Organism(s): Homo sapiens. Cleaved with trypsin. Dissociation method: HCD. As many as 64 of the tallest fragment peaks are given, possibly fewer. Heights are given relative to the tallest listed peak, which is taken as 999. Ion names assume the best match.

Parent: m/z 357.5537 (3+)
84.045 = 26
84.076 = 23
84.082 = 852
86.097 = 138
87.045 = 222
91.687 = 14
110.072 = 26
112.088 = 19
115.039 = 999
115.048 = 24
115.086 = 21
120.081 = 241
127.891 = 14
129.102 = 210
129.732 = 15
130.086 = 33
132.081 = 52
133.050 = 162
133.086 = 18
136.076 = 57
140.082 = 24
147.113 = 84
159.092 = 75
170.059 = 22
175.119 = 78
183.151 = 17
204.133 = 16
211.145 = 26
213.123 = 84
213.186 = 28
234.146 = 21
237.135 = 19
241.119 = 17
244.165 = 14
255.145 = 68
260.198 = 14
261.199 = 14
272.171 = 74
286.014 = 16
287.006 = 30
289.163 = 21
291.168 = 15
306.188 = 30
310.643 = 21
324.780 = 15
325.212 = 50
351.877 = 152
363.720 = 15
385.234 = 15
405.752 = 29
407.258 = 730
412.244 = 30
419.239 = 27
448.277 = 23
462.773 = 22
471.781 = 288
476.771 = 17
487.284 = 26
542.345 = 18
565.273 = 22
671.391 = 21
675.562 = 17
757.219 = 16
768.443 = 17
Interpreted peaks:
147.113  y1
260.198  y2
407.258  y3
204.133  y3++
234.146  y5+++
471.781  y7++
462.773  b7++
129.102  y1-H2O
130.086  y1-NH3
241.119  b2-NH3
351.877  p-NH3+++
84.045  immonium E-H2O
84.082  immonium K-NH3
86.097  immonium L/I
110.072  immonium H
112.088  immonium R-NH3
120.081  immonium F
Top candidate: KELRHFLK
Estimated confidence: high, 85%
Not ruled out: something unlisted - very low, 15%
Chemical formula: C50H83N15O11
Theoretical neutral mass: 1069.6396 Da
Precursor error: -0.4 ppm
Explained intensity: 52%
Protein: Methionine synthase reductase (MTRR, Q9UBK8)
Location: 591-598
Order not fixed by the main ion series: E2-L3, R4-H5